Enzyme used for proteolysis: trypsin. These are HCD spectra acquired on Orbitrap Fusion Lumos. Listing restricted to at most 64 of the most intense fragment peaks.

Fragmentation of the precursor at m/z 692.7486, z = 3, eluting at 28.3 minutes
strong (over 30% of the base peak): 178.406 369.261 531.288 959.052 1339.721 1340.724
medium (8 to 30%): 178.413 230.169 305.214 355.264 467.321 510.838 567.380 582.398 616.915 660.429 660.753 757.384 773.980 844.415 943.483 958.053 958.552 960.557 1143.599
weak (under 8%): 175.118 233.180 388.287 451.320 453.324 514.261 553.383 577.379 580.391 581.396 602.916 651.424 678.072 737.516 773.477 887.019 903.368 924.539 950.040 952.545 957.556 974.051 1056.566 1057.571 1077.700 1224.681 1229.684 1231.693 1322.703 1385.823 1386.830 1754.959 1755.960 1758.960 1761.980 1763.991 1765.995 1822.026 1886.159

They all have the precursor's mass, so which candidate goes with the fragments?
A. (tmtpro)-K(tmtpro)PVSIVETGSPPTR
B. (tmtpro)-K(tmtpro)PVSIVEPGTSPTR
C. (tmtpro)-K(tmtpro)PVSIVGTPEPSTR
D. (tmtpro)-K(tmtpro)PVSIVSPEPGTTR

(tmtpro)-K(tmtpro)PVSIVSPEPGTTR, option D. The counts of b and y ions that match are 12 for A, 12 for B, 12 for C and 16 for D.

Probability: 99%
Peak labels: 175.118 y1+, 305.214 cleaved tag, 369.261 b1++, 467.321 b3++, 510.838 b4++, 514.261 y5-NH3+, 531.288 y5+, 567.380 b5++, 616.915 b6++, 651.424 b7-H2O++, 660.429 b7++, 737.516 b1+, 757.384 y7+, 773.477 b9++, 773.980 b9++ isotope, 844.415 y8+, 943.483 y9+, 1056.566 y10+, 1057.571 y10+ isotope, 1143.599 y11+, 1322.703 y13-NH3+, 1339.721 y13+, 1340.724 y13+ isotope